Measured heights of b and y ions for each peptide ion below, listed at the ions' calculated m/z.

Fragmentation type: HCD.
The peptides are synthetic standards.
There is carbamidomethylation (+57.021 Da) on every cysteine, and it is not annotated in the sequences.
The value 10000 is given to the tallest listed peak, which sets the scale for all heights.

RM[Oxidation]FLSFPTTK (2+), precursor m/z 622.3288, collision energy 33
147.113 5601 (y(1)), 248.160 9600 (y(2)), 304.144 200 (b(2)), 326.168 400 (b(5)++), 349.208 1200 (y(3)),
446.261 7300 (y(4)), 448.228 300 (b(7)++), 451.212 200 (b(3)), 498.752 200 (b(8)++), 544.278 400 (y(9)++),
564.296 900 (b(4)), 593.329 1000 (y(5)), 651.328 3000 (b(5)), 680.361 500 (y(6)), 793.445 200 (y(7)),
798.397 10000 (b(6)), 940.514 200 (y(8)), 996.497 1600 (b(8)), 1087.549 100 (y(9)), 1097.545 700 (b(9))

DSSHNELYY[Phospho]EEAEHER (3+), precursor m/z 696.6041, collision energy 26
175.119 3416 (y(1)), 203.066 610 (b(2)), 221.114 2683 (y(3)++), 304.162 2683 (y(2)), 321.154 5000 (y(5)++),
385.675 3416 (y(6)++), 427.157 2439 (b(4)), 441.220 5000 (y(3)), 450.196 2805 (y(7)++), 541.200 1098 (b(5)),
570.263 7320 (y(4)), 571.711 7683 (y(8)++), 595.214 4756 (b(9)++), 641.300 9756 (y(5)), 653.243 7808 (y(9)++),
659.735 2561 (b(10)++), 670.243 5244 (b(6)), 709.785 4634 (y(10)++), 724.256 3172 (b(11)++), 770.343 7683 (y(6)),
774.306 2439 (y(11)++), 783.327 10000 (b(7)), 831.328 7076 (y(12)++), 892.825 976 (b(14)++), 899.385 7320 (y(7)),
899.857 5610 (y(13)++), 943.373 2683 (y(14)++), 946.390 9392 (b(8)), 957.347 2927 (b(15)++), 1142.415 4270 (y(8)),
1189.420 2805 (b(9)), 1318.462 1708 (b(10)), 1447.505 976 (b(11))

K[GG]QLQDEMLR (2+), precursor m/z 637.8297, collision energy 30
175.119 1200 (y(1)), 288.203 600 (y(2)), 371.204 1500 (b(2)), 419.243 800 (y(3)), 484.288 1500 (b(3)),
516.761 200 (y(8)++), 548.286 1600 (y(4)), 612.346 200 (b(4)), 663.313 2300 (y(5)), 727.373 200 (b(5)),
791.372 3799 (y(6)), 856.416 200 (b(6)), 904.456 10000 (y(7)), 987.456 200 (b(7)), 1032.514 2500 (y(8)),
1100.541 200 (b(8))

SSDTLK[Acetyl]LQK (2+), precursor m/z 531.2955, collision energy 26
147.113 3501 (y(1)), 175.071 4600 (b(2)), 275.171 1899 (y(2)), 290.098 2100 (b(3)), 336.226 300 (y(5)++),
386.750 800 (y(6)++), 388.255 3999 (y(3)), 391.146 2500 (b(4)), 444.263 600 (y(7)++), 487.779 900 (y(8)++),
504.230 800 (b(5)), 558.361 7798 (y(4)), 671.445 6401 (y(5)), 674.336 1000 (b(6)), 772.493 8398 (y(6)),
787.420 700 (b(7)), 887.520 10000 (y(7)), 915.478 700 (b(8)), 974.552 1100 (y(8))

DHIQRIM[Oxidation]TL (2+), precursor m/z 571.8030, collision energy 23
233.150 1414 (y(2)), 253.093 10000 (b(2)), 366.177 4849 (b(3)), 380.185 1313 (y(3)), 382.214 202 (b(6)++),
455.732 5352 (b(7)++), 493.269 404 (y(4)), 494.236 1212 (b(4)), 506.256 5254 (b(8)++), 514.289 3738 (y(8)++),
649.370 1919 (y(5)), 650.337 1111 (b(5)), 763.421 1718 (b(6)), 777.429 6265 (y(6)), 890.513 7271 (y(7)),
910.456 1313 (b(7))